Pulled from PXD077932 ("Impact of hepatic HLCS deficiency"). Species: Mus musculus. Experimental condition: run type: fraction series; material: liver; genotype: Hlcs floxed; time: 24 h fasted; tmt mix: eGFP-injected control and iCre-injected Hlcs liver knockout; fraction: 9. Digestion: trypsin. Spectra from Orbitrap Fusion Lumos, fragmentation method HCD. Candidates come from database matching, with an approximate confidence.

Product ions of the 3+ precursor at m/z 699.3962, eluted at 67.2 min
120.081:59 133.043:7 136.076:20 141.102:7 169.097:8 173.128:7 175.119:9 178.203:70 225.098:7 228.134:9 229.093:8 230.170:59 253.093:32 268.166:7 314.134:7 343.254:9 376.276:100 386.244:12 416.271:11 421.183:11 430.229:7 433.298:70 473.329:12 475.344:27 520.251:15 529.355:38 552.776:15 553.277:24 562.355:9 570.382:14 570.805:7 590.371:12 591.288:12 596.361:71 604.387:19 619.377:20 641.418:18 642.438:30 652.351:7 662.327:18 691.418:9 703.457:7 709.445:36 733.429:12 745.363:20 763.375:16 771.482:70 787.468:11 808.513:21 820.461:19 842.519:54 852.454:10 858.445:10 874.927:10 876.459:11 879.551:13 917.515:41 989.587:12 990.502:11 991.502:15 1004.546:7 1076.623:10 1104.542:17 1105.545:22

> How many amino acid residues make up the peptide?
Peptide length = 18 residues.

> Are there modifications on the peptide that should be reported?
Yes, specifically a TMT 6/10/11-plex tag on K18.

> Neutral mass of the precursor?
2095.167 Da; that is (m/z − 1.00728) times 3.

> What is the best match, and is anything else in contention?
DHPAVAATLNNLAVLYGK[TMT6plex] - 99%

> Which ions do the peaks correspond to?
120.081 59 n/a
133.043 7 n/a
136.076 20 Imm-Y
141.102 7 n/a
169.097 8 n/a
173.128 7 n/a
175.119 9 n/a
178.203 70 n/a
225.098 7 a2
228.134 9 n/a
229.093 8 n/a
230.170 59 cleaved tag
253.093 32 b2
268.166 7 int(PAV)
314.134 7 n/a
343.254 9 n/a
376.276 100 y1
386.244 12 n/a
416.271 11 y2-NH3
421.183 11 b4
430.229 7 n/a
433.298 70 y2
473.329 12 n/a
475.344 27 n/a
520.251 15 b5
529.355 38 n/a
552.776 15 b11(2+)
553.277 24 n/a
562.355 9 n/a
570.382 14 n/a
570.805 7 n/a
590.371 12 n/a
591.288 12 b6
596.361 71 y3
604.387 19 n/a
619.377 20 n/a
641.418 18 n/a
642.438 30 n/a
652.351 7 n/a
662.327 18 b7
691.418 9 n/a
703.457 7 n/a
709.445 36 y4
733.429 12 n/a
745.363 20 b8-H2O
763.375 16 b8
771.482 70 n/a
787.468 11 n/a
808.513 21 y5
820.461 19 n/a
842.519 54 n/a
852.454 10 n/a
858.445 10 b9-H2O
874.927 10 n/a
876.459 11 b9
879.551 13 y6
917.515 41 n/a
989.587 12 n/a
990.502 11 b10
991.502 15 n/a
1004.546 7 n/a
1076.623 10 n/a
1104.542 17 b11
1105.545 22 b11 M+1

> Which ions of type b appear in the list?
b2, b4, b5, b6, b7, b8, b9, b10 and b11.